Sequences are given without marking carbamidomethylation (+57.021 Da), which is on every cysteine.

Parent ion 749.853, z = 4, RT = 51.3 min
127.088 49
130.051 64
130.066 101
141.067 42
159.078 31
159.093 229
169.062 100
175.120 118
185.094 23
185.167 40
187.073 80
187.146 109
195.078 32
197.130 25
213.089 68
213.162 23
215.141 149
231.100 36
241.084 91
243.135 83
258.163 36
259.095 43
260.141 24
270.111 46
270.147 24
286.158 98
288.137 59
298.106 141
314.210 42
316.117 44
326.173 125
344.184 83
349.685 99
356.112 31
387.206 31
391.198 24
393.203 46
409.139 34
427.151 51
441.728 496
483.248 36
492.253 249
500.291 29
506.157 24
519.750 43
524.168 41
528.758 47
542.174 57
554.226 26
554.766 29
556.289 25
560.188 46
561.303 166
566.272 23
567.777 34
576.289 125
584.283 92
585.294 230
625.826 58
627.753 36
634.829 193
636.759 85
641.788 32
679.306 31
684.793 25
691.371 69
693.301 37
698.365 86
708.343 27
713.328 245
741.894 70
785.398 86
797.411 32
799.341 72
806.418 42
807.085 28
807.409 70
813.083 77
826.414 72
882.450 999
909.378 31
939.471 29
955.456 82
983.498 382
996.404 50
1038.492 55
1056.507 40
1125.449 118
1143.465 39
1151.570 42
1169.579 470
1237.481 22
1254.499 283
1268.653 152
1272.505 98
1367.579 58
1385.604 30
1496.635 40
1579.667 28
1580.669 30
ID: EGEEDPRNSEELETLVWTPSHGLTDR (confidence 0.99)
Modified residues: none
Formula: C126H194N36O49
Monoisotopic mass: 2995.3795 Da
Organism: Trichoplusia ni
Observed mass: 2995.383 Da
Order not shown by the fragments: E1-G2, E4-D5, P6-E10, G22-L23, T24-D25
Peak labels: y(8) (882.450) | y(8) 2+ (441.728) | y(10) (1169.579) | y(9) (983.498) | b(11)-H2O (1254.499) | y(9) 2+ (492.253) | internal PRNSEE (713.328) | y(10) 2+ (585.294) | W immonium (159.093) | y(11) 2+ (634.829) | y(5) (561.303) | y(11) (1268.653) | internal TL (215.141) | b(3)-H2O (298.106) | internal LET-H2O (326.173) | y(10)-H2O 2+ (576.289) | y(1) (175.120) | b(10)-H2O (1125.449) | internal TL-CO (187.146) | b(2)-H2O (169.062) | y(6) 2+ (349.685) | internal VW (286.158) | b(11) (1272.505) | internal PRNSE (584.283) | internal EE-H2O (241.084) | y(7) (785.398) | y(6) (698.365) | b(11) 2+ (636.759) | internal LET (344.184) | internal EL (243.135) | b(2) (187.073) | y(21) 3+ (813.083) | b(14)-H2O 2+ (799.341) | y(13) 2+ (741.894) | y(12) 2+ (691.371) | internal DP (213.089) | internal WT (288.137) | y(11)-H2O 2+ (625.826) | b(12)-H2O (1367.579) | b(5)-H2O (542.174) | b(4)-H2O (427.151) | b(9)-H2O (996.404) | b(5) (560.188) | y(7) 2+ (393.203) | b(3) (316.117) | internal EE (259.095) | y(10)-H2O (1151.570) | y(14) 2+ (806.418) | internal TLV (314.210) | internal LV-CO (185.167) | b(13)-H2O (1496.635) | b(10) (1143.465) | b(12) 2+ (693.301) | internal VW-CO (258.163) | internal ET (231.100) | y(9)-H2O 2+ (483.248) | b(11)-H2O 2+ (627.753) | y(14)-H2O 2+ (797.411) | a(2) (159.078) | internal VWT (387.206) | b(8)-H2O (909.378) | b(12) (1385.604) | internal TLVW (500.291) | internal TL-H2O (197.130) | b(12)-NH3 2+ (684.793) | internal WT-CO (260.141) | y(3) (391.198) | internal LV (213.162) | internal PS (185.094)

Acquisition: Species of origin: Trichoplusia ni. Recorded for this sample: strain: High Five cells; material: purified recombinant human UBR4/KCMF1/CALM1 complex with copurified insect proteins; extract: HisTrap affinity and size-exclusion purification. Protease for the digest: trypsin. Fragmentation was carried out by HCD, with Orbitrap Exploris 480 as the instrument.